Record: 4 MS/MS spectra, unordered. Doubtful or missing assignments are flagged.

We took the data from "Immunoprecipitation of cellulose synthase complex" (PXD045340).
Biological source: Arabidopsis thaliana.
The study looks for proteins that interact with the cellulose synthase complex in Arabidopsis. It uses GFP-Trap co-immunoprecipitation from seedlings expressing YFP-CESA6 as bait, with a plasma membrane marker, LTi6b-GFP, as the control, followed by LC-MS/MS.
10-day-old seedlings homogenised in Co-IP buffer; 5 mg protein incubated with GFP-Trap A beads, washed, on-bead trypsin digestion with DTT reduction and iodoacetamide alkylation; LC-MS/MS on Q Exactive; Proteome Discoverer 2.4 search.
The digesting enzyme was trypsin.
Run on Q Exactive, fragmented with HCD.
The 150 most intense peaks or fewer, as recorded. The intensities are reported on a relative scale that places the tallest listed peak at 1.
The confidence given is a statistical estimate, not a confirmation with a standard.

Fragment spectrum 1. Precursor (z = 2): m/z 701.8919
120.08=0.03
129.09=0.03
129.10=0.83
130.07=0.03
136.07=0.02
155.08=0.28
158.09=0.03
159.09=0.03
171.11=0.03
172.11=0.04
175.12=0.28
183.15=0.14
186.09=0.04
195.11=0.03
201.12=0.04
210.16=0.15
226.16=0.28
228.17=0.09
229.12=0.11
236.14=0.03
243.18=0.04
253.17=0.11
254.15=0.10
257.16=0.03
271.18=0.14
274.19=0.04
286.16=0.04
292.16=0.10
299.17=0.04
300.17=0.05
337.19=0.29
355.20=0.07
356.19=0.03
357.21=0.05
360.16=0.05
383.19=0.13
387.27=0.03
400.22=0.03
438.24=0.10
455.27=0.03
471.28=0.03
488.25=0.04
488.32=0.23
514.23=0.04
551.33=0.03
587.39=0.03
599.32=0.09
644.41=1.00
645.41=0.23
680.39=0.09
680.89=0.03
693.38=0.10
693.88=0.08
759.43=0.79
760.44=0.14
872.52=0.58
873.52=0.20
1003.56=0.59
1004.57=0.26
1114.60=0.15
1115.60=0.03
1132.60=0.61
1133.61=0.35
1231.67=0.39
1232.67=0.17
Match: [Carbamyl]-KVEMLDGVTIVR
Probability: 0.90
Modified residues: carbamylation on the N-terminus
Peak labels: 175.12 y1, 274.19 y2, 387.27 y3, 488.32 y4, 587.39 y5, 644.41 y6, 759.43 y7, 872.52 y8, 1003.56 y9, 1132.60 y10, 1231.67 y11, 172.11 b1, 271.18 b2, 400.22 b3, 158.09 y1-NH3, 257.16 y2-NH3, 1114.60 y10-H2O, 253.17 b2-H2O, 254.15 b2-NH3, 383.19 b3-NH3, 514.23 b4-NH3, 243.18 a2, 693.38 parent-NH3 2+, 201.12 int VT, 229.12 int VE, 360.16 int VEM, 645.41 y6 iso1, 760.44 y7 iso1, 873.52 y8 iso1, 1004.57 y9 iso1, 1115.60 y10-H2O iso1, 1133.61 y10 iso1, 1232.67 y11 iso1

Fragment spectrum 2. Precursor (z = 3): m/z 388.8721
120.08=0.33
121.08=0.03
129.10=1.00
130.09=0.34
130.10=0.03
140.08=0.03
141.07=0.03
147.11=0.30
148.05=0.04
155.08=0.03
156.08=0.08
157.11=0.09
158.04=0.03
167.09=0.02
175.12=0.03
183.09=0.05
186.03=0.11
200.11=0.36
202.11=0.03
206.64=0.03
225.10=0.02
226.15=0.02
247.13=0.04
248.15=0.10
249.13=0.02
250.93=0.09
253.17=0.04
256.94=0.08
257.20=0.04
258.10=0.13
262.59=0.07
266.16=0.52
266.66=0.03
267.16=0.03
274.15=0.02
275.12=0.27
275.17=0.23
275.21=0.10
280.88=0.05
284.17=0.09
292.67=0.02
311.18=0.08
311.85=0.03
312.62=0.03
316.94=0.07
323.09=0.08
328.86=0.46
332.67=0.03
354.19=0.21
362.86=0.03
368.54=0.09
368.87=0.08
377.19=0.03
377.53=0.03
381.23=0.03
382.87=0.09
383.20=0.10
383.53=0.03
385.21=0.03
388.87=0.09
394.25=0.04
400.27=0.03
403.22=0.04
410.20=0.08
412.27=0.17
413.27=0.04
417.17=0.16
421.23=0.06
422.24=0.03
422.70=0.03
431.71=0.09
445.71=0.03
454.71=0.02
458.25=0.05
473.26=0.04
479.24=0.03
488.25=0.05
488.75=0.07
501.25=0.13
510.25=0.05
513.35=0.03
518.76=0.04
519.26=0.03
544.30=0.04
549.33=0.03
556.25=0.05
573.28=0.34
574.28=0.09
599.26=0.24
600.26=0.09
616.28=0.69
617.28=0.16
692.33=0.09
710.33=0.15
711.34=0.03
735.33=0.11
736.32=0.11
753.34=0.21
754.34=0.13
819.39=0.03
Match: [Carbamyl]-RPGFDHHKK
Probability: 0.80
Other possibilities: none of these [0.20]
Peak labels: 147.11 y1, 275.21 y2, 412.27 y3, 206.64 y3 2+, 549.33 y4, 275.17 y4 2+, 200.11 b1, 354.19 b3, 501.25 b4, 616.28 b5, 753.34 b6, 445.71 b7 2+, 129.10 y1-H2O, 130.09 y1-NH3, 257.20 y2-H2O, 394.25 y3-H2O, 266.66 y4-NH3 2+, 140.08 b2-H2O 2+, 599.26 b5-NH3, 735.33 b6-H2O, 736.32 b6-NH3, 473.26 a4, 382.87 parent-H2O 3+, 383.20 parent-NH3 3+, 388.87 parent 3+, 403.22 int HHK, 417.17 int PGFD, 120.08 imm F, 121.08 imm F iso1, 130.10 y1-H2O iso1, 413.27 y3 iso1, 600.26 b5-NH3 iso1, 617.28 b5 iso1, 754.34 b6 iso1

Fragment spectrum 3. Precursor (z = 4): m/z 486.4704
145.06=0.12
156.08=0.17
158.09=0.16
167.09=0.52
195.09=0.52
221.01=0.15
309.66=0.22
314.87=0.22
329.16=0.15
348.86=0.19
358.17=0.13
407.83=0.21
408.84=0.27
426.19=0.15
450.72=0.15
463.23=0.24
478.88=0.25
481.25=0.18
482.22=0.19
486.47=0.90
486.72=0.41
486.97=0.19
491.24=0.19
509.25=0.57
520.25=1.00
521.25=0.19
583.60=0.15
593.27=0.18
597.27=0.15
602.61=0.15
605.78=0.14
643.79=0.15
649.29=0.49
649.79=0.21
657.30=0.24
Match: HGSGLGHSSSH[Carbamidomethyl]GQHGSGSGR
Probability: 0.30
Other possibilities: none of these [0.70]
Peak labels: 463.23 y5, 520.25 y6, 657.30 y7, 329.16 y7 2+, 605.78 y12 2+, 649.29 y13 2+, 478.88 y14 3+, 583.60 y18 3+, 602.61 y19 3+, 195.09 b2, 509.25 b6, 643.79 b13 2+, 158.09 y1-NH3, 491.24 b6-H2O, 358.17 b8-H2O 2+, 167.09 a2, 481.25 a6, 482.22 parent-NH3 4+, 486.47 parent 4+, 145.06 int GS, 486.72 parent 4+ iso1, 486.97 parent 4+ iso2, 521.25 y6 iso1, 649.79 y13 2+ iso1

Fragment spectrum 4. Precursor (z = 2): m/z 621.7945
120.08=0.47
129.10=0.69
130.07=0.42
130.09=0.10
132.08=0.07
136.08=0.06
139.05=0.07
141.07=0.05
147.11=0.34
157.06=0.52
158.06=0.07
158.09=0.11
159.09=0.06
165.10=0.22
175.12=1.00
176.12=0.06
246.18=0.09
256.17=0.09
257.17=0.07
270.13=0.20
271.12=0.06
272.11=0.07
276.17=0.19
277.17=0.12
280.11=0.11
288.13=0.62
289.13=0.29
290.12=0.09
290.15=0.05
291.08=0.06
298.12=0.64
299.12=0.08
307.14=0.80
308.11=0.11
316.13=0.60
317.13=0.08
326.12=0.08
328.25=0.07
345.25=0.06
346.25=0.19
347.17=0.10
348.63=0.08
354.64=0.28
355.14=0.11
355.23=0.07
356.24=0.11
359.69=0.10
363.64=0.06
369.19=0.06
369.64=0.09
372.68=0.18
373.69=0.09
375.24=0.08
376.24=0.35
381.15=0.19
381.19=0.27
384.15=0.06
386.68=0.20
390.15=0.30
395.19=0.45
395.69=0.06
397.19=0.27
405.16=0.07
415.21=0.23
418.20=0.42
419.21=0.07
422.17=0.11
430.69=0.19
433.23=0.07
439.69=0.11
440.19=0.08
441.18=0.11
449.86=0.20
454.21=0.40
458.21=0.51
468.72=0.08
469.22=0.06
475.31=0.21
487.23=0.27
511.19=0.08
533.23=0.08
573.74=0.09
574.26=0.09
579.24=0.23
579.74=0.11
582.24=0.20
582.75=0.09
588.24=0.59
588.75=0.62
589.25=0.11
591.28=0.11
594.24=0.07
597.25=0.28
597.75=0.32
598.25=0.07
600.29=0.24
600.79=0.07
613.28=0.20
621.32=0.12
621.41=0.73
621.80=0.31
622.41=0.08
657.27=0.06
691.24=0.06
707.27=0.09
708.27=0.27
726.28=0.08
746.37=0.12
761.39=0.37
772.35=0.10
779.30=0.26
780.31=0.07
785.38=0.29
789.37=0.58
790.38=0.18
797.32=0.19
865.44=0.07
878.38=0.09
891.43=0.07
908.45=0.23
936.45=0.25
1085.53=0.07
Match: [Carbamyl]-NGSRPPHFC[Carbamidomethyl]K
Probability: 0.85
Other possibilities: none of these [0.15]
Modified residues: carbamylation on the N-terminus and carbamidomethylation on C9
Peak labels: 147.11 y1, 307.14 y2, 454.21 y3, 591.28 y4, 785.38 y6, 1085.53 y9, 158.06 b1, 458.21 b4, 789.37 b7, 395.19 b7 2+, 936.45 b8, 468.72 b8 2+, 129.10 y1-H2O, 130.09 y1-NH3, 289.13 y2-H2O, 290.12 y2-NH3, 441.18 b4-NH3, 772.35 b7-NH3, 386.68 b7-NH3 2+, 908.45 a8, 613.28 parent-NH3 2+, 120.08 imm F, 395.69 b7 2+ iso1, 469.22 b8 2+ iso1, 790.38 b7 iso1